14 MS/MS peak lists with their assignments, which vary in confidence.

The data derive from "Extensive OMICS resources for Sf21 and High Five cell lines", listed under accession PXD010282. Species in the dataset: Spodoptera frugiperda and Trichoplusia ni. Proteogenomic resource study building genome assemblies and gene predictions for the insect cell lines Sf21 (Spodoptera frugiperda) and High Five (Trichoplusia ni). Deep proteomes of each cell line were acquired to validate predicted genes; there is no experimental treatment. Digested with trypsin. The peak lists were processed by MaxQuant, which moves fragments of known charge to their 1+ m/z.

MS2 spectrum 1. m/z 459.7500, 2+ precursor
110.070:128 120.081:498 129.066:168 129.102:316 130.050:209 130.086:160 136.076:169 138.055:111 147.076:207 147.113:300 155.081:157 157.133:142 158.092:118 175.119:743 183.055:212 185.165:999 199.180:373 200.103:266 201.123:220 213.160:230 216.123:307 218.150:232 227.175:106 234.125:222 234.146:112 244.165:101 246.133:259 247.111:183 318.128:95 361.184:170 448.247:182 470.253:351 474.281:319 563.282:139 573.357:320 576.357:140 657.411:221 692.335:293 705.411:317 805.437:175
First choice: LELNYAVP - 50%
Matched peaks: {"470.253": "b4", "136.076": "immonium Y", "563.282": "y5"}

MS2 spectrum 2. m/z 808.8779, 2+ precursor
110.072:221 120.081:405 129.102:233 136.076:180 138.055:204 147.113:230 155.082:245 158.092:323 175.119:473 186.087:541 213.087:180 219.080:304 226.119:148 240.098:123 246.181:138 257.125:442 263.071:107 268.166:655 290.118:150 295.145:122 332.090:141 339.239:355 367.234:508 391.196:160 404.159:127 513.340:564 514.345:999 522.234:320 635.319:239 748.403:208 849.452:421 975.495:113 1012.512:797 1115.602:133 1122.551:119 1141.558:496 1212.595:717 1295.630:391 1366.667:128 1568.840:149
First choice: NAAM[Oxidation]AEYTLIMSER via the M+1 peak - 99%
Matched peaks: {"1012.512": "y8", "1212.595": "y10", "186.087": "b2", "1141.558": "y9", "175.119": "y1", "257.125": "b3", "849.452": "y7", "1295.630": "y11-CH4SO", "158.092": "a2", "522.234": "y4", "219.080": "internal AM[Oxidation]", "635.319": "y5", "748.403": "y6", "136.076": "immonium Y", "391.196": "y3", "290.118": "internal AAM[Oxidation]", "1366.667": "y12-CH4SO", "404.159": "b4", "240.098": "b3-NH3"}

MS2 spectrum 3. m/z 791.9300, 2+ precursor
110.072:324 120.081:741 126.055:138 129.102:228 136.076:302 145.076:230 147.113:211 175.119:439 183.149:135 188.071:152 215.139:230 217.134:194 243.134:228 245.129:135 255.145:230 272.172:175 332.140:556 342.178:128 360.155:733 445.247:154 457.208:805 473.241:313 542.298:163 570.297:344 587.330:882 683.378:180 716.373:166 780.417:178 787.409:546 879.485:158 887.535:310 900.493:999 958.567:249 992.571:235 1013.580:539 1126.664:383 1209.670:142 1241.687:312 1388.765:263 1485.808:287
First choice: PPFDLILAEPAFPR - 90%
Matched peaks: {"900.493": "y8", "587.330": "y5", "457.208": "b4", "120.081": "immonium F", "360.155": "internal PFD", "787.409": "y7", "1013.580": "y9", "175.119": "y1", "1126.664": "y10", "570.297": "b5", "473.241": "internal PFDL", "1241.687": "y11", "1485.808": "y13", "1388.765": "y12", "255.145": "y2-NH3", "217.134": "internal PF-CO", "683.378": "b6", "272.172": "y2", "716.373": "y6", "542.298": "a5", "245.129": "internal PF", "342.178": "b3"}

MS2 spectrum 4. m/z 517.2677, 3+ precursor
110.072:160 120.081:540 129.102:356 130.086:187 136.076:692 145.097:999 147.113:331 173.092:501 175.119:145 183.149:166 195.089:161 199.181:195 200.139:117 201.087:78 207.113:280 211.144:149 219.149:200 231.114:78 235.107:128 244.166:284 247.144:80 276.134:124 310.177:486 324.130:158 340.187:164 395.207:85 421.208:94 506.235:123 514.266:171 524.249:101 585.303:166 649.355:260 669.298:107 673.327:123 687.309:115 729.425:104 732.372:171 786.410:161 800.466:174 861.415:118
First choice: GHEVTYITPLEYK - 99%
Matched peaks: {"136.076": "immonium Y", "310.177": "y2", "129.102": "y1-H2O", "147.113": "y1", "649.355": "y5", "130.086": "y1-NH3", "340.187": "internal PLE", "195.089": "b2", "110.072": "immonium H", "324.130": "b3", "506.235": "b5-H2O", "687.309": "b6", "669.298": "b6-H2O", "524.249": "b5", "421.208": "y3-H2O"}

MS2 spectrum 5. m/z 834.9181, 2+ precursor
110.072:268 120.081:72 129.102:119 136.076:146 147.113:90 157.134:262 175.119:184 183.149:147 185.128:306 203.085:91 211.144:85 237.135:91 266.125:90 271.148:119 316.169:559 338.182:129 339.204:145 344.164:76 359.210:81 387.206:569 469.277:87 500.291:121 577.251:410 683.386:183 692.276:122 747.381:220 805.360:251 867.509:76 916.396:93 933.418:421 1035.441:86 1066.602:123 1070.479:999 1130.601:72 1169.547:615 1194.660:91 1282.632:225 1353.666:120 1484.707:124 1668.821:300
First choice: AIMAIVHQLDNQC[Carbamidomethyl]R - 99%
Matched peaks: {"1070.479": "y8", "1169.547": "y9", "387.206": "b4", "316.169": "b3", "933.418": "y7", "577.251": "y4", "185.128": "b2", "1668.821": "prec", "110.072": "immonium H", "157.134": "a2", "805.360": "y6", "1282.632": "y10", "175.119": "y1", "1484.707": "y12", "692.276": "y5", "500.291": "b5", "1353.666": "y11", "916.396": "y7-NH3", "237.135": "internal VH", "203.085": "internal MA", "266.125": "internal HQ", "359.210": "a4"}

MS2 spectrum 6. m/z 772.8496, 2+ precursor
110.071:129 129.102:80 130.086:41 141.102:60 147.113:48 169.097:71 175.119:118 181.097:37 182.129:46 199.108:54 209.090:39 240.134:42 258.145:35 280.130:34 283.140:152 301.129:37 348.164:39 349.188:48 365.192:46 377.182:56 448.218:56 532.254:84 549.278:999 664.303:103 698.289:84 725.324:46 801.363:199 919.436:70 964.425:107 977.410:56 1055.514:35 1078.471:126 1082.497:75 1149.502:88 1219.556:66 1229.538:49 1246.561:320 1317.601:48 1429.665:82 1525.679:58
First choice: EPAPANYHDPNYR via the M+1 peak - 99%
Matched peaks: {"549.278": "y4", "1246.561": "y10", "801.363": "y6", "283.140": "internal PAN", "110.071": "immonium H", "1078.471": "y8", "175.119": "y1", "964.425": "y7", "664.303": "y5", "1149.502": "y9", "532.254": "y4-NH3", "698.289": "internal PANYHD", "169.097": "internal PA", "141.102": "internal PA-CO", "377.182": "b4-H2O", "977.410": "b9-H2O", "448.218": "b5-H2O", "199.108": "a2", "1229.538": "y10-NH3", "1317.601": "y11", "725.324": "b7-H2O", "240.134": "internal APA", "209.090": "b2-H2O", "301.129": "internal YH", "280.130": "b3-H2O"}

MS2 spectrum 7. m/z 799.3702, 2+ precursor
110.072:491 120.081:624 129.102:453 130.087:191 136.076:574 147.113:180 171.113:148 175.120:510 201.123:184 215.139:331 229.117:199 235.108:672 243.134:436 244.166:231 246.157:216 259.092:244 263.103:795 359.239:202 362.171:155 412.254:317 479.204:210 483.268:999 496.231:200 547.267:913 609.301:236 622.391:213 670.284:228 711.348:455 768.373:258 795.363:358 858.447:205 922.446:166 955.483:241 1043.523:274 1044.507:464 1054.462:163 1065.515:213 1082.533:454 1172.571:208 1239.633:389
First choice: N[Deamidated]FVEGQFLDPM[Oxidation]QR - 55%
Matched peaks: {"483.268": "y4-CH4SO", "547.267": "y4", "263.103": "b2", "235.108": "a2", "120.081": "immonium F", "175.120": "y1", "1043.523": "y9-CH4SO", "1172.571": "y10-CH4SO", "858.447": "y7-CH4SO", "922.446": "y7", "362.171": "b3"}

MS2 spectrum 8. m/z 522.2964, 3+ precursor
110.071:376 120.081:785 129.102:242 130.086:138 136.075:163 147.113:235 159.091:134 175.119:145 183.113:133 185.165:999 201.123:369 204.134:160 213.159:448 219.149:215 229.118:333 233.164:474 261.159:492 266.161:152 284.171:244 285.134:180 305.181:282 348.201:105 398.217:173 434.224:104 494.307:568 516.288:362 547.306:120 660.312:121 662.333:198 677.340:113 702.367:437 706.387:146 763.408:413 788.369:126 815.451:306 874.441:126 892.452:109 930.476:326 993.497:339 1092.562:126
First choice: LVLFVTEGPDPLHK - 99%
Matched peaks: {"185.165": "a2", "120.081": "immonium F", "494.307": "y4", "261.159": "internal LF", "233.164": "internal LF-CO", "213.159": "b2", "763.408": "y7", "110.071": "immonium H", "201.123": "internal VT", "516.288": "prec-H2O+++", "993.497": "y9", "284.171": "y2", "129.102": "y1-H2O", "147.113": "y1", "266.161": "y2-H2O", "706.387": "y6", "130.086": "y1-NH3", "183.113": "internal VT-H2O", "874.441": "y8-H2O", "1092.562": "y10", "892.452": "y8", "348.201": "internal PLH"}

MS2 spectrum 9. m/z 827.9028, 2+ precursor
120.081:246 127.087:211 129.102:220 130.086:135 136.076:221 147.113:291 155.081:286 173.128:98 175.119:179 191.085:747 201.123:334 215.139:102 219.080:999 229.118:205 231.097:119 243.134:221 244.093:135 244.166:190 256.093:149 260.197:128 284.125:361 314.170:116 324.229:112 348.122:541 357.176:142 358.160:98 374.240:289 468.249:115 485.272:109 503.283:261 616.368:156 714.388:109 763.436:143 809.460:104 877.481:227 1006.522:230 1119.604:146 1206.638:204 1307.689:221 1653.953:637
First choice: M[Oxidation]AETSLENFIENIK - 75%
Matched peaks: {"219.080": "b2", "191.085": "a2", "348.122": "b3", "284.125": "b3-CH4SO", "201.123": "internal SL", "147.113": "y1", "374.240": "y3", "155.081": "b2-CH4SO", "503.283": "y4", "120.081": "immonium F", "1006.522": "y8", "877.481": "y7", "1307.689": "y11", "243.134": "internal LE", "129.102": "y1-H2O", "1206.638": "y10", "616.368": "y5", "1119.604": "y9", "763.436": "y6", "357.176": "internal LEN", "244.093": "internal EN", "130.086": "y1-NH3", "260.197": "y2", "231.097": "internal ET", "485.272": "y4-H2O", "215.139": "internal LE-CO", "173.128": "internal SL-CO"}

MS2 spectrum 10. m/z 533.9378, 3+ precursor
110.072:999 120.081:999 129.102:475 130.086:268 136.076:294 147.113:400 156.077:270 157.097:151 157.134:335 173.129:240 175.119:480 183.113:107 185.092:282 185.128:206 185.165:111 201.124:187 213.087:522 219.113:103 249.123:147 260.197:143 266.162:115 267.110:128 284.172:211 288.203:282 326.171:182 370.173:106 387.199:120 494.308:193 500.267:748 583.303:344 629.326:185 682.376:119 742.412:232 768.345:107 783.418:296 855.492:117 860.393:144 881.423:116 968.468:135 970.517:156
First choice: IAHEFFDVM[Oxidation]PIHK - 90%
Matched peaks: {"120.081": "immonium F", "110.072": "immonium H", "129.102": "y1-H2O", "147.113": "y1", "157.134": "a2", "130.086": "y1-NH3", "284.172": "y2", "185.128": "b2", "494.308": "y4", "860.393": "b7", "266.162": "y2-H2O"}

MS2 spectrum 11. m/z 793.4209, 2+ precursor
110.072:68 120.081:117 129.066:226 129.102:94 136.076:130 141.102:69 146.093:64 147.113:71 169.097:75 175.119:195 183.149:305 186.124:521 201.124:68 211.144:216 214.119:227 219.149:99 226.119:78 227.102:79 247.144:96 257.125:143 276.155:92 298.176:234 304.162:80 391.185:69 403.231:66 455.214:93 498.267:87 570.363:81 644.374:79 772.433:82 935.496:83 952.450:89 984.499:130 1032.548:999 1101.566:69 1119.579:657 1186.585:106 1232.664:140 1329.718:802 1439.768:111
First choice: GAQPLSPYQQLVER - 99%
Matched peaks: {"1032.548": "y8", "1329.718": "y11", "1119.579": "y9", "183.149": "internal PL-CO", "298.176": "internal PLS", "129.066": "b2", "211.144": "internal PL", "175.119": "y1", "257.125": "b3", "1232.664": "y10", "136.076": "immonium Y", "1439.768": "y12-H2O", "935.496": "y7", "772.433": "y6", "304.162": "y2", "644.374": "y5", "226.119": "internal QP", "1101.566": "y9-H2O", "201.124": "internal LS", "403.231": "y3"}

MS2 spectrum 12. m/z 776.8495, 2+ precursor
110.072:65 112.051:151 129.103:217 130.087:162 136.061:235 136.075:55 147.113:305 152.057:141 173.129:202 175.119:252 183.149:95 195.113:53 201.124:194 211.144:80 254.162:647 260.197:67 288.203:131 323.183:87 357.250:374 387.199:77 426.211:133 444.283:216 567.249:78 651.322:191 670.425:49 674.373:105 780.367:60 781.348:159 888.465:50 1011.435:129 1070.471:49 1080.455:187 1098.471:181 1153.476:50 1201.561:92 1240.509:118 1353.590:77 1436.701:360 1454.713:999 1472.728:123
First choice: RPS[Phospho]EDVDTESPLK - 95%
Matched peaks: {"254.162": "b2", "357.250": "y3", "147.113": "y1", "129.103": "y1-H2O", "444.283": "y4", "1098.471": "b10-H3PO4", "130.087": "y1-NH3", "781.348": "b7-H3PO4", "1011.435": "b9-H3PO4", "674.373": "y6", "1201.561": "y11-H3PO4", "323.183": "b3-H3PO4", "567.249": "b5-H3PO4", "260.197": "y2", "888.465": "y8"}

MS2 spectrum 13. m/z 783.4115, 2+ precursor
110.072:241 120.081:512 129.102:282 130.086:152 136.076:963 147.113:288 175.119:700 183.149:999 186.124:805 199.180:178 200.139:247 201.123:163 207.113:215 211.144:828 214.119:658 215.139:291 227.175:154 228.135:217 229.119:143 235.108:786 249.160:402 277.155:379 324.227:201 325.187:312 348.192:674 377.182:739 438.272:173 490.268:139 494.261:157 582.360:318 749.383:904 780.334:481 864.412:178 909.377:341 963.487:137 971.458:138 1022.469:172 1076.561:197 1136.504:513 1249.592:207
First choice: NVYLIVDPSAFAEK - 99%
Matched peaks: {"136.076": "immonium Y", "749.383": "y7", "186.124": "a2", "377.182": "b3", "214.119": "b2", "120.081": "immonium F", "147.113": "y1", "129.102": "y1-H2O", "1076.561": "y10", "864.412": "y8", "494.261": "y4", "130.086": "y1-NH3", "490.268": "b4", "963.487": "y9"}

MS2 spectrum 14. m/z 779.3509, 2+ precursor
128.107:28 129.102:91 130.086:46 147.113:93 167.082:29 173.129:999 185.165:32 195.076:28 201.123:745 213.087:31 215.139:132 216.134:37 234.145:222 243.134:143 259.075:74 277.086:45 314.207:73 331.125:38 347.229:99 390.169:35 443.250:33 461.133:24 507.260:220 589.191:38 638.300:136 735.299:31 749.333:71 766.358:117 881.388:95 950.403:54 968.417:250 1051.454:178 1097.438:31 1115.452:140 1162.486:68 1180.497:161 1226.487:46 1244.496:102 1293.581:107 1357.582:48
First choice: TVIEM[Oxidation]SDQMC[Carbamidomethyl]LSK - 99%
Matched peaks: {"173.129": "a2", "201.123": "b2", "968.417": "y8", "234.145": "y2", "507.260": "y4", "1051.454": "y9-CH4SO", "1180.497": "y10-CH4SO", "243.134": "internal IE", "1115.452": "y9", "638.300": "y5", "215.139": "internal IE-CO", "766.358": "y6", "1293.581": "y11-CH4SO", "1244.496": "y10", "347.229": "y3", "881.388": "y7", "147.113": "y1", "129.102": "y1-H2O", "259.075": "internal EM[Oxidation]-H2O", "314.207": "b3", "749.333": "y6-NH3", "950.403": "y8-H2O", "1357.582": "y11", "130.086": "y1-NH3", "1226.487": "y10-H2O", "277.086": "internal EM[Oxidation]", "331.125": "internal SDQ", "216.134": "y2-H2O", "390.169": "internal IEM[Oxidation]", "443.250": "b4", "1097.438": "y9-H2O"}